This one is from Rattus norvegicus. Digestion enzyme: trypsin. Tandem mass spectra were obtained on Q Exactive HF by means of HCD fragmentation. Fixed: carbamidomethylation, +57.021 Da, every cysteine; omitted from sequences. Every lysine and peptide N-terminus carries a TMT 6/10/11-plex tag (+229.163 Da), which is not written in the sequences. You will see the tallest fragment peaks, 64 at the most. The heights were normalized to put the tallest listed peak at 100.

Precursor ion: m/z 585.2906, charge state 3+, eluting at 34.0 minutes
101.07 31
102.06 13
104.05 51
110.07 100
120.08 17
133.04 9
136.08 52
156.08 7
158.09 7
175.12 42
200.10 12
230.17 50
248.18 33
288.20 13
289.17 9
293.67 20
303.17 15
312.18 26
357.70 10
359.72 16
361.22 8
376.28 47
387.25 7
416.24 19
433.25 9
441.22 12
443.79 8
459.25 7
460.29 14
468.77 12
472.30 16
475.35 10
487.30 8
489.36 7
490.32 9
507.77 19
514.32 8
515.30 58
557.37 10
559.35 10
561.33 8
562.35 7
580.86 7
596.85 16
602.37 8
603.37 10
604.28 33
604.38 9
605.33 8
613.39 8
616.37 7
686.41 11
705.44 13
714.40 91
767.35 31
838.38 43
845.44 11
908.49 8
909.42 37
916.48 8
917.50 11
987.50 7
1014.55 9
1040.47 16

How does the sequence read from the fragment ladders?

The precursor at m/z 585.2906 with charge 3+ has a neutral mass of 1752.850 Da.

Reading the y ions from the C-terminus, with water plus a proton (19.018) as the start:
y1 175.12: +156.10 = R
y2 312.18: +137.06 = H
y3 441.22: +129.04 = E
y4 604.28: +163.06 = Y
y5 767.35: +163.07 = Y
y6 838.38: +71.03 = A
y7 909.42: +71.04 = A
y8 1040.47: +131.05 = M
The gap from the last y ion to the whole peptide (MH+) is 713.39, which corresponds to a gap, left open

Here is the b series, read from the N-terminus and starting from a proton (1.007):
b(n) 416.24: +415.23 = a gap consistent with W, or A + D, or E + G, after taking off the terminal +229.16
b(n) 515.30: +99.06 = V
b(n) 714.40: +199.10 = a gap consistent with A + Q
b(n) 845.44: +131.04 = M
b(n) 916.48: +71.04 = A
b(n) 987.50: +71.02 = A

What the steps support is {415.23}V{199.10}MAAYYEHR; they leave the rest open.

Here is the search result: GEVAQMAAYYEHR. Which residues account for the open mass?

Gap 415.23 -> [TMT6plex]-GE (415.227)
Gap 199.10 -> AQ (199.096)
Total: 1752.846 Da calculated, 1752.850 Da from the precursor.

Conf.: 99%
Fragment assignments: 101.07 [imm Q]; 102.06 [imm E]; 104.05 [imm M]; 110.07 [imm H]; 136.08 [imm Y]; 158.09 [y1-17]; 175.12 [y1]; 200.10 [internal AQ]; 230.17 [cleaved tag]; 312.18 [y2]; 416.24 [b2]; 441.22 [y3]; 487.30 [a3]; 515.30 [b3]; 604.28 [y4]; 686.41 [a5]; 714.40 [b5]; 767.35 [y5]; 838.38 [y6]; 845.44 [b6]; 909.42 [y7]; 916.48 [b7]; 987.50 [b8]; 1040.47 [y8]